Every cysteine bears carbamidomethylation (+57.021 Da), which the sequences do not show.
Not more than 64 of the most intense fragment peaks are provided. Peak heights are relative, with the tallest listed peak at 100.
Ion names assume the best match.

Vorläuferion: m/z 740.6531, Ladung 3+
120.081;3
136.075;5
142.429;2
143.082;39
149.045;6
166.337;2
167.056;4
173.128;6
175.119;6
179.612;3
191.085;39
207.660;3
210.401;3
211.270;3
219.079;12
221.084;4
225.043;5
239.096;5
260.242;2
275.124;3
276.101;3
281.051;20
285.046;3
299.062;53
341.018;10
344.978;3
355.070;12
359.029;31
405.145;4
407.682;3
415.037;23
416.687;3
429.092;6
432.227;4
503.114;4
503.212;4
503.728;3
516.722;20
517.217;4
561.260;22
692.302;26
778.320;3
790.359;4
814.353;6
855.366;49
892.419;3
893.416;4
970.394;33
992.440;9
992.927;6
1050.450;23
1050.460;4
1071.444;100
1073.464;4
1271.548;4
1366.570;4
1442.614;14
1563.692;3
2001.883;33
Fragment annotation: 136.075: immonium Y, 175.119: y(1), 191.085: a(2), 219.079: b(2), 275.124: int(HH), 276.101: b(3), 405.145: b(4), 432.227: y(3), 516.722: b(10)-H2O++, 517.217: b(10)-NH3++, 561.260: y(4), 692.302: y(5), 778.320: b(7), 790.359: y(13)++, 855.366: y(6), 970.394: y(7), 992.440: y(17)-H2O++, 992.927: y(17)-NH3++, 1050.450: b(10), 1071.444: y(8), 1271.548: y(10), 1442.614: y(12), 2001.883: y(17)
Sequences that fit:
#1 AM[Oxidation]GEVHHGNTVTDYMEQER [0.85]
#2 SMGEVHHGNTVTDYMEQER [0.05]
The evidence is split between these peptides.
Mods: oxidation on M2
Formula: C90H138N28O34S2
Calculated mass: 2218.9372 Da
Bond coverage: 14 of 18
Observed mass: 2218.937 Da

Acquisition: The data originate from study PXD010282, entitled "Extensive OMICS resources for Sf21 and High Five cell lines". Species listed for the study: Spodoptera frugiperda and Trichoplusia ni. Sample conditions: strain: High Five; material: cells; extract: tryptic peptides, high pH reversed-phase prefractionated; method: MaxQuant Andromeda peak list, HCD FTMS. Digestion of the proteins employed trypsin. Charge deconvolution was applied to those fragments whose charge was readable.